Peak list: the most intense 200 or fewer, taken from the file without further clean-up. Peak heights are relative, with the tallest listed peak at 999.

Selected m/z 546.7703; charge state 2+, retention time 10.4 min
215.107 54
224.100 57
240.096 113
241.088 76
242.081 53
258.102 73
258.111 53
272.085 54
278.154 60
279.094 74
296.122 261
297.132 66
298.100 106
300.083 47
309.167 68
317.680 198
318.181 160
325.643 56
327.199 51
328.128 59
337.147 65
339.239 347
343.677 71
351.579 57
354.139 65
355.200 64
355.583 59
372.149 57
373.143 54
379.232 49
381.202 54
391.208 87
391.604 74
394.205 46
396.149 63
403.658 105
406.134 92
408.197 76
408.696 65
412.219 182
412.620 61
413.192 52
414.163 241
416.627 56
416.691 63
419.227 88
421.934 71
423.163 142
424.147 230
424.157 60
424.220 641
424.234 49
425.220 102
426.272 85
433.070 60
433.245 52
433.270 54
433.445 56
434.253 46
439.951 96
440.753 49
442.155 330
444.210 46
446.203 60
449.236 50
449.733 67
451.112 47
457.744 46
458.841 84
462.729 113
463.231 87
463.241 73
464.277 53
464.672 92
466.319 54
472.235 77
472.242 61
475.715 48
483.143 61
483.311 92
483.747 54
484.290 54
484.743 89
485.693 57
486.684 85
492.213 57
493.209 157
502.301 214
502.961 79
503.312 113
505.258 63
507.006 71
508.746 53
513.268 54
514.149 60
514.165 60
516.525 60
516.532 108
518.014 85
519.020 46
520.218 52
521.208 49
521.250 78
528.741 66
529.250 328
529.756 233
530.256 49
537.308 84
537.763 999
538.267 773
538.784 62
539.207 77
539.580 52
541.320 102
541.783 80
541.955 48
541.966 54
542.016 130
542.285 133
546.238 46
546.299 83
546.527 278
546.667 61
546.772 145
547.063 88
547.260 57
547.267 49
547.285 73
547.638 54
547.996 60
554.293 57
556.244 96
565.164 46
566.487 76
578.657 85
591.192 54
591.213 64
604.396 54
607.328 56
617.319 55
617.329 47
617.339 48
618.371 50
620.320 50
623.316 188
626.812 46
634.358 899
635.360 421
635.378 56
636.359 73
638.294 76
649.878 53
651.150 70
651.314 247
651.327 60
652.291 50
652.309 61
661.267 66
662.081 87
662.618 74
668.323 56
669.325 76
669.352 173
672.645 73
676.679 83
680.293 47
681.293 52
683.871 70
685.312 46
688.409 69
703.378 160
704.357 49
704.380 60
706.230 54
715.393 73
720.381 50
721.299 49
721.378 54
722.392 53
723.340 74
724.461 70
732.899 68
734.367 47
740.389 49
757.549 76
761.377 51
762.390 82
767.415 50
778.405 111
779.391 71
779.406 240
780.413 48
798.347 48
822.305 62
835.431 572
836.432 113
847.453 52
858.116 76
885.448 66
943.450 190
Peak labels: 537.763 p-18^2+, 634.358 y(5), 538.267 p-18^2+ isotope, 424.220 y(3), 835.431 y(8), 635.360 y(5) isotope, 339.239 int PIK, 442.155 b(5)-17, 296.122 y(2), 651.314 b(7)-18, 779.406 b(8)-18, 502.301 int PIKY, 317.680 y(5)^2+, 943.450 b(9)-17, 318.181 y(5)^2+ isotope, 703.378 y(6)-18, 546.772 p^2+, 836.432 y(8) isotope, 240.096 b(2)-18, 778.405 y(7), 298.100 b(3)-17, 425.220 y(3) isotope, 556.244 b(6), 426.272 int SPIK, 537.308 y(4), 472.235 b(9)-17^2+, 539.207 b(6)-17, 669.325 b(7), 279.094 y(2)-17, 636.359 y(5) 2nd isotope, 309.167 y(5)-17^2+, 354.139 b(4)-18, 355.200 int GSPI, 704.380 y(6)-18 isotope, 372.149 b(4), 721.378 y(6), 381.202 y(7)-17^2+, 258.111 b(2), 761.377 y(7)-17, 652.291 b(7)-17, 704.357 y(6)-17, 780.413 b(8)-18 isotope, 617.329 y(5)-17
Sequence: QEGGSPIKYN 0.99
Modified residues: none
Calculated mass: 1091.5247 Da
Intensity explained: 43%
Cleavages seen: 7 of 9
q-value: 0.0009
Source protein: Succinyl-CoA:3-ketoacid coenzyme A transferase 1, mitochondrial (Oxct1, Q9D0K2)
Species: Mus musculus
Observed mass: 1091.526 Da

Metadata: Derived from Mus musculus. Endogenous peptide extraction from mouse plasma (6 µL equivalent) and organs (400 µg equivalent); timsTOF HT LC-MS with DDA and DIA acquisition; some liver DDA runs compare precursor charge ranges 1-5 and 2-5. Recorded for this sample: material: kidney; extract: endogenous peptide extract. The workflow contained no protease digestion step. Instrument used: timsTOF HT.